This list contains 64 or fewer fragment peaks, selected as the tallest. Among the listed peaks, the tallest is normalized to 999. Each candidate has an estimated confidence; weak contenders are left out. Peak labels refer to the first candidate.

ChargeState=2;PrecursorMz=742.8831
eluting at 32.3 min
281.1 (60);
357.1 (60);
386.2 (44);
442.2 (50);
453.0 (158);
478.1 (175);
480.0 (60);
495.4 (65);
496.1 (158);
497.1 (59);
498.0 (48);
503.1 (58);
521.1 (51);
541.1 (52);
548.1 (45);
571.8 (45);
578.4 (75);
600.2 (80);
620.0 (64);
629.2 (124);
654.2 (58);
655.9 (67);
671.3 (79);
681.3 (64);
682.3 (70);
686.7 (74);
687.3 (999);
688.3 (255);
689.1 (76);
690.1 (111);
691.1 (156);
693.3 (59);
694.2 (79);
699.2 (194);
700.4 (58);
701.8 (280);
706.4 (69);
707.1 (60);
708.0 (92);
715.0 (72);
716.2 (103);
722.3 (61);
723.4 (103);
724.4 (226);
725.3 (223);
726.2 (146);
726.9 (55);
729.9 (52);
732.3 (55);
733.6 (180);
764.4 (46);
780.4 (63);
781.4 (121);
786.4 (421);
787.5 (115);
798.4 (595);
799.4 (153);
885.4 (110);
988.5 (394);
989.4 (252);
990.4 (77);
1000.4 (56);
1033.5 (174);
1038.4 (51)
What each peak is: 600.2: b5, 671.3: a6, 681.3: b6-H2O, 682.3: b6-NH3, 687.3: y6, 688.3: y6 13C, 699.2: b6, 700.4: b6 13C, 780.4: b7-H2O, 781.4: b7-NH3, 786.4: y7, 787.5: y7 13C, 798.4: b7, 799.4: b7 13C, 885.4: y8
Leading candidate: VEQQDVVPSEQVK (confidence 99%)
Mods: none
Precursor mass error: -0.1 ppm
Intensity explained: 41%
Observed mass: 1483.752 Da

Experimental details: The enzyme used for digestion was trypsin. Fragmentation by CID. The fragment scans are low resolution (about ±0.5 m/z).